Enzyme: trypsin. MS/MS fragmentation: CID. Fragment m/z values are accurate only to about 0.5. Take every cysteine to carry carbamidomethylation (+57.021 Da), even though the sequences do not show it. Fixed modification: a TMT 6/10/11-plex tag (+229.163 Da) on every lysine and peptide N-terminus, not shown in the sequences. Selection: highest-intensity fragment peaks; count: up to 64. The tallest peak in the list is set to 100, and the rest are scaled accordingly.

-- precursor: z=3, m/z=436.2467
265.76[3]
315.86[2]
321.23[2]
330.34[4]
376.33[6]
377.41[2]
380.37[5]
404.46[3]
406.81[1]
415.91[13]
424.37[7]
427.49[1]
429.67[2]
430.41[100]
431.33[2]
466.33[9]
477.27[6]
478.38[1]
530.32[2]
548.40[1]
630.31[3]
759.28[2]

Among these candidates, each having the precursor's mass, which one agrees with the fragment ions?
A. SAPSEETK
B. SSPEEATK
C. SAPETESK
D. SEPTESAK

The peptide is SSPEEATK (B). Matched ions (b and y): 2 for A, 6 for B, 1 for C and 2 for D.

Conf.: confident, 99%
Labelled peaks: 330.34 (y4-H2O++), 380.37 (b5++), 415.91 (b6++), 430.41 (precursor-H2O+++), 466.33 (b7++), 477.27 (y2), 478.38 (y2 iso1), 630.31 (b4), 759.28 (b5)